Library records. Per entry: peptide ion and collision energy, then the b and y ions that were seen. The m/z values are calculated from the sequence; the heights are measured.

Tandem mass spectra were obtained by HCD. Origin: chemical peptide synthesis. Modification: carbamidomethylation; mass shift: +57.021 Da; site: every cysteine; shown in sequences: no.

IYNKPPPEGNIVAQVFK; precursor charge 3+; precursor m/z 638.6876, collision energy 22
147.1128,0.04 "y1"
277.1547,0.42 "b2"
294.1812,0.07 "y2"
346.2105,0.03 "y6++"
357.2027,0.06 "b6++"
391.1976,0.12 "b3"
393.2496,0.03 "y3"
402.7525,0.04 "y7++"
405.7291,0.02 "b7++"
459.7740,0.02 "y8++"
470.2504,0.06 "b8++"
488.2847,0.02 "y9++"
498.7611,0.04 "b9++"
519.2925,0.14 "b4"
521.3082,0.06 "y4"
555.7825,0.25 "b10++"
592.3453,0.35 "y5"
601.3324,0.08 "y11++"
612.3246,0.31 "b11++"
616.3453,0.02 "b5"
649.8588,0.05 "y12++"
661.8588,0.05 "b12++"
691.4138,0.82 "y6"
698.3852,0.76 "y13++"
713.3981,0.02 "b6"
761.4066,0.02 "b14++"
762.4327,0.12 "y14++"
804.4978,0.09 "y7"
810.4509,0.02 "b7"
810.9409,0.13 "b15++"
819.4541,1.00 "y15++"
900.9858,0.42 "y16++"
918.5407,0.03 "y8"
939.4935,0.05 "b8"
975.5622,0.06 "y9"
996.5149,0.03 "b9"
1104.6047,0.02 "y10"
1110.5579,0.12 "b10"
1201.6576,0.02 "y11"
1223.6418,0.02 "b11"
1395.7631,0.03 "y13"

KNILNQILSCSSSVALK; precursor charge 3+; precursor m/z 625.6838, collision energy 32
147.1128,0.11 "y1"
235.1603,0.02 "b4++"
260.1969,0.06 "y2"
292.1818,0.10 "b5++"
331.2340,0.16 "y3"
356.2110,0.24 "b6++"
412.7531,0.07 "b7++"
426.2182,0.12 "y8++"
430.3024,0.04 "y4"
469.3133,0.20 "b4"
469.7342,0.04 "y9++"
512.8111,0.04 "b9++"
517.3344,0.09 "y5"
526.2762,0.01 "y10++"
583.3562,0.16 "b5"
604.3665,0.20 "y6"
691.3985,0.48 "y7"
711.4148,0.95 "b6"
816.9531,0.01 "y15++"
824.4988,0.51 "b7"
851.4291,0.36 "y8"
937.5829,0.13 "b8"
938.4612,1.00 "y9"
1024.6150,0.04 "b9"
1051.5452,0.60 "y10"

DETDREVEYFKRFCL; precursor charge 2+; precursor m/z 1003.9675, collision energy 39
132.1019,0.21 "y1"
245.0768,1.00 "b2"
292.1326,0.40 "y2"
346.1245,0.23 "b3"
595.3021,0.24 "y4"
617.2526,0.24 "b5"
746.2952,0.20 "b6"
773.8954,0.57 "y11++"
870.4655,0.22 "y6"
946.4540,0.60 "y14++"
974.4061,0.61 "b8"
1033.5288,0.60 "y7"
1137.4695,0.39 "b9"
1162.5714,0.36 "y8"
1261.6398,0.23 "y9"
1284.5378,0.26 "b10"

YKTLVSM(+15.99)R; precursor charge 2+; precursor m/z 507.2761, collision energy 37
175.1190,0.24 "y1"
292.1656,0.69 "b2"
393.2133,0.17 "b3"
409.1864,0.24 "y3"
425.7444,0.17 "y7++"
508.2548,0.34 "y4"
621.3389,0.41 "y5"
722.3865,1.00 "y6"
850.4815,0.03 "y7"

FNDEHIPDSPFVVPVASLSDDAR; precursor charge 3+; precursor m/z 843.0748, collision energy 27
175.1190,0.01 "y1"
246.1561,0.10 "y2"
262.1186,0.01 "b2"
361.1830,0.04 "y3"
476.2100,0.02 "y4"
515.7618,0.34 "y10++"
528.2251,0.01 "b9++"
563.2420,0.08 "y5"
565.2960,0.05 "y11++"
576.7515,0.10 "b10++"
650.2856,0.17 "b11++"
676.3260,0.06 "y6"
699.8199,0.16 "b12++"
749.3541,0.04 "b13++"
756.3311,0.20 "b6"
763.3581,0.13 "y7"
834.3952,0.22 "y8"
933.4636,0.07 "y9"
968.4108,0.02 "b8"
1030.5164,1.00 "y10"
1055.4429,0.07 "b9"
1129.5848,0.08 "y11"
1152.4956,0.01 "b10"
1228.6532,0.01 "y12"
1299.5641,0.10 "b11"
1398.6324,0.09 "b12"
1497.7009,0.13 "b13"

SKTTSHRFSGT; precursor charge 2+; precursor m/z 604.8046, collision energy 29
120.0655,0.03 "y1"
177.0870,0.02 "y2"
216.1343,0.65 "b2"
264.1190,0.02 "y3"
317.1819,0.17 "b3"
396.1934,0.05 "y7++"
399.7145,0.02 "b7++"
411.1874,0.03 "y4"
418.2296,0.04 "b4"
446.7172,0.07 "y8++"
473.2487,0.06 "b8++"
497.2411,0.45 "y9++"
505.2617,0.02 "b5"
516.7647,0.15 "b9++"
545.2755,0.38 "b10++"
561.2885,0.16 "y10++"
567.2885,0.15 "y5"
642.3206,0.07 "b6"
704.3475,0.24 "y6"
791.3795,0.37 "y7"
798.4217,0.04 "b7"
892.4272,0.55 "y8"
993.4749,1.00 "y9"

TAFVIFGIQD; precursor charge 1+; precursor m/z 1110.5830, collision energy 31
173.0921,0.08 "b2"
262.1034,0.37 "y2"
320.1605,1.00 "b3"
375.1874,0.08 "y3"
419.2289,0.96 "b4"
432.2089,0.03 "y4"
532.3130,0.28 "b5"
579.2773,0.21 "y5"
679.3813,0.06 "b6"
692.3614,0.06 "y6"
736.4028,0.24 "b7"
849.4869,0.03 "b8"

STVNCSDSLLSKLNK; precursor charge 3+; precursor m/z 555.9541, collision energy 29
147.1128,0.12 "y1"
189.0870,0.28 "b2"
261.1557,0.09 "y2"
288.1554,0.02 "b3"
351.7291,0.02 "y6++"
374.2398,0.06 "y3"
402.1983,0.02 "b4"
408.2711,0.02 "y7++"
451.7871,0.04 "y8++"
502.3347,0.04 "y4"
509.3006,0.04 "y9++"
552.8166,0.14 "y10++"
589.3668,0.21 "y5"
632.8319,0.43 "y11++"
689.8534,1.00 "y12++"
702.4509,0.18 "y6"
739.3876,0.65 "y13++"
760.3747,0.02 "b14++"
789.9114,0.03 "y14++"
815.5349,0.04 "y7"
902.5670,0.07 "y8"
1017.5939,0.06 "y9"
1104.6259,0.11 "y10"
1264.6566,0.02 "y11"

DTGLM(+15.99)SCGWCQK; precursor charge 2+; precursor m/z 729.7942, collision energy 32
147.1128,0.14 "y1"
217.0819,0.11 "b2"
274.1034,0.44 "b3"
275.1714,0.14 "y2"
387.1874,0.20 "b4"
419.6704,0.03 "y6++"
435.2020,0.56 "y3"
463.1864,0.04 "y7++"
534.2228,0.11 "b5"
536.7041,0.10 "y8++"
593.2461,0.04 "y9++"
621.2814,0.17 "y4"
621.7568,0.02 "y10++"
678.3028,0.39 "y5"
838.3334,0.39 "y6"
925.3655,1.00 "y7"
1072.4009,0.49 "y8"
1185.4850,0.05 "y9"
1242.5065,0.08 "y10"

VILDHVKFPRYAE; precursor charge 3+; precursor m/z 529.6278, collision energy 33
148.0604,0.06 "y1"
213.1598,0.18 "b2"
318.1610,0.02 "y5++"
455.7427,0.01 "y7++"
505.2769,0.02 "y8++"
538.2620,0.01 "y4"
573.8063,0.41 "y9++"
578.3297,0.07 "b5"
631.3198,0.20 "y10++"
635.3148,0.30 "y5"
687.8619,1.00 "y11++"
744.4039,0.48 "y12++"
782.3832,0.28 "y6"
910.4781,0.42 "y7"
1009.5466,0.15 "y8"
1146.6055,0.01 "y9"

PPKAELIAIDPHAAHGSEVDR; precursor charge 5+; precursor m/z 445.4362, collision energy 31
175.1190,0.31 "y1"
195.1108,0.06 "y3++"
290.1459,0.07 "y2"
303.1481,0.02 "y5++"
318.6894,0.08 "b6++"
323.2078,0.07 "b3"
331.6588,0.01 "y6++"
360.1723,0.35 "y10+++"
375.2314,0.04 "b7++"
389.2143,0.24 "y3"
392.5233,1.00 "y11+++"
394.2449,0.03 "b4"
400.1883,0.26 "y7++"
410.7500,0.05 "b8++"
430.8656,0.03 "y12+++"
435.7068,0.08 "y8++"
468.5602,0.02 "y13+++"
471.2254,0.37 "y9++"
492.2393,0.04 "y14+++"
518.2569,0.18 "y4"
523.2875,0.16 "b5"
524.8055,0.05 "b10++"
539.7549,0.71 "y10++"
588.2812,0.60 "y11++"
605.2889,0.18 "y5"
636.3715,0.31 "b6"
645.7947,0.10 "y12++"
662.3104,0.50 "y6"
702.3367,0.05 "y13++"
737.8553,0.07 "y14++"
749.4556,0.19 "b7"
794.3973,0.03 "y15++"
799.3693,0.14 "y7"
820.4927,0.26 "b8"
870.4064,0.19 "y8"
941.4435,0.15 "y9"

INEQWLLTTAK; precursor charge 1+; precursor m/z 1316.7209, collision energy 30
147.1128,0.03 "y1"
218.1499,0.08 "y2"
228.1343,0.14 "b2"
319.1976,0.15 "y3"
357.1768,0.28 "b3"
420.2453,0.50 "y4"
485.2354,0.39 "b4"
533.3293,0.70 "y5"
646.4134,0.51 "y6"
671.3148,1.00 "b5"
784.3988,0.89 "b6"
832.4927,0.33 "y7"
897.4828,0.26 "b7"
960.5513,0.12 "y8"
998.5306,0.11 "b8"
1089.5939,0.08 "y9"
1203.6368,0.06 "y10"

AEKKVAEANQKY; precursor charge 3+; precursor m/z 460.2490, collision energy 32
182.0812,1.00 "y1"
201.0870,0.84 "b2"
276.6425,0.04 "y4++"
278.6763,0.10 "b5++"
310.1761,0.49 "y2"
312.1610,0.06 "y5++"
314.1949,0.14 "b6++"
329.1819,0.06 "b3"
378.7162,0.14 "b7++"
414.2347,0.18 "b8++"
438.2347,0.14 "y3"
457.2769,0.18 "b4"
471.2562,0.35 "b9++"
525.7825,0.16 "y9++"
535.2855,0.24 "b10++"
552.2776,0.37 "y4"
556.3453,0.57 "b5"
589.8300,0.65 "y10++"
599.3329,0.14 "b11++"
623.3148,0.47 "y5"
627.3824,0.33 "b6"
654.3513,0.18 "y11++"
752.3574,0.18 "y6"
756.4250,0.14 "b7"
823.3945,0.18 "y7"
827.4622,0.10 "b8"
922.4629,0.10 "y8"
941.5051,0.10 "b9"
1050.5579,0.04 "y9"
1069.5636,0.08 "b10"